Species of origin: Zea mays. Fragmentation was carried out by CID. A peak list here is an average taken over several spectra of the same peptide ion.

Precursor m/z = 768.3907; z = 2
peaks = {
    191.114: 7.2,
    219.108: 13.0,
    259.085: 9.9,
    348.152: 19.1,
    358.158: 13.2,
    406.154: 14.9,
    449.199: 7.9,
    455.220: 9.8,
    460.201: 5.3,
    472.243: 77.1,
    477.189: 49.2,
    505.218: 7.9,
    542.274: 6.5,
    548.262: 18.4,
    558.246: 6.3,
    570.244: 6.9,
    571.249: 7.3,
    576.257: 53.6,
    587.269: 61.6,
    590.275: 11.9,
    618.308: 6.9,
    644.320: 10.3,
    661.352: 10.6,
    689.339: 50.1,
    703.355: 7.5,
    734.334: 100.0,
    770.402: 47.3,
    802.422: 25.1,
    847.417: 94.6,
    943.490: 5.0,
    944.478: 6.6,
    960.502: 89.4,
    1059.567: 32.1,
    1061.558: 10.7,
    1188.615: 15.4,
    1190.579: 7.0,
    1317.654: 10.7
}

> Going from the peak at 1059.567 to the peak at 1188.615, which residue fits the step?
The observed gap, 129.048, agrees with the residue mass of glutamate (E), 129.043.

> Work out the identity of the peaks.
472.243  y4
587.269  y5 +D
734.334  y6 +F
847.417  y7 +L
960.502  y8 +L
1059.567  y9 +V
1188.615  y10 +E
1317.654  y11 +E
219.108  b2 +AF
348.152  b3 +E
477.189  b4 +E
576.257  b5 +V
689.339  b6 +L
802.422  b7 +L
455.220  y4-NH3
570.244  y5-NH3
558.246  b5-H2O
191.114  a2
449.199  a4
548.262  a5
661.352  a6
259.085  EE internal
358.158  EEV internal
406.154  FEE internal
505.218  FEEV internal

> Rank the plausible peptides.
AFEEVLLFDPNNK
Conf.: 99%

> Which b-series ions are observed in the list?
b2, b3, b4, b5, b6 and b7.

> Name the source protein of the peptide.
Tetratricopeptide repeat domain-containing protein PYG7, chloroplastic (PYG7, C0PEY7), residues 283 to 295.

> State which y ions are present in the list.
y4, y5, y6, y7, y8, y9, y10 and y11.

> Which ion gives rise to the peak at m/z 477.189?
The signal at m/z 477.189 is annotated b4: the first 4 residues (AFEE), charge 1+.